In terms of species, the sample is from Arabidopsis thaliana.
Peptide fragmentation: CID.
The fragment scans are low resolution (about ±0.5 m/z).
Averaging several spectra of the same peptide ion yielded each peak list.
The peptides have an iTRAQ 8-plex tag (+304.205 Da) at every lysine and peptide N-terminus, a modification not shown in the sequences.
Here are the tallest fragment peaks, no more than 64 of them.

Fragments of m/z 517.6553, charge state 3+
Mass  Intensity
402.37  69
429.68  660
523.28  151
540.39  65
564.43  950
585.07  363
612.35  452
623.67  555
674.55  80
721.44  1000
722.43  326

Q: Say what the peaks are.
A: 429.68: b5++; 523.28: b2; 564.43: y2; 721.44: b4; 722.43: b4 isotope

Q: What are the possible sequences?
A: AFVVHELK [very strong, 98%]

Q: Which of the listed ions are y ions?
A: y2.

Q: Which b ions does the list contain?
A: b2, b4 and b5.

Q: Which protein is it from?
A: Superoxide dismutase [Cu-Zn] 2, chloroplastic (CSD2, O78310), residues 178 to 185.

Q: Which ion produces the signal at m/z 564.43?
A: The ion y2 gives the peak at m/z 564.43; it corresponds to the last 2 residues (LK), charge 1+.